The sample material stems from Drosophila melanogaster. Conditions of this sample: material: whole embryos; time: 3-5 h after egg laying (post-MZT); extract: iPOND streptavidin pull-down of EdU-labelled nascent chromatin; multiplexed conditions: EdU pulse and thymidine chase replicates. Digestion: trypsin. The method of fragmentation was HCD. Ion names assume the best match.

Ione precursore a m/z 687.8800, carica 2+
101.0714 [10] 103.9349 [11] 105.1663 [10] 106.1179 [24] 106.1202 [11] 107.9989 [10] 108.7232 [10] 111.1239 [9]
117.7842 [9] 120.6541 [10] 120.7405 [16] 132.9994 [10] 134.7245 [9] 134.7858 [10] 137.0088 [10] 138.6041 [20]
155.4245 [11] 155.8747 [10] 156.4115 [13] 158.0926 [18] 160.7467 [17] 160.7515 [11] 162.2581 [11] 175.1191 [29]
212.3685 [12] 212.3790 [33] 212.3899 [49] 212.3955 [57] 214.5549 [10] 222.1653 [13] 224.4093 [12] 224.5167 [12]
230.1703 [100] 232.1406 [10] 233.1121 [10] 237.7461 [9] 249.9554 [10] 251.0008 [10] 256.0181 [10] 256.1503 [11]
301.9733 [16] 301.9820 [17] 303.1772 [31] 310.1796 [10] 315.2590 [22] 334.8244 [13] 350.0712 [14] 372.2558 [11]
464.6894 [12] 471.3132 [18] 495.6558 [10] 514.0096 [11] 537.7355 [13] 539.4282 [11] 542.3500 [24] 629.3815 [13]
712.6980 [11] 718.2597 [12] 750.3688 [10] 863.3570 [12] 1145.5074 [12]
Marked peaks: 175.1191 = y1, 303.1772 = y2, 471.3132 = b2, 542.3500 = b3, 629.3815 = b4, 158.0926 = y1-NH3, 315.2590 = a1, 101.0714 = immonium Q, 230.1703 = whole tag
Ranked matches: {"[TMT6plex]-LQASSLNEQR": "98%"}
Mods: a TMT 6/10/11-plex tag on the N-terminus | Share of listed intensity explained: 27% | Bonds covered: 5 of 9 | Source protein: EG:BACR25B3.9 protein (Klp3A, Q9XZ29) | Protein's organism: Drosophila melanogaster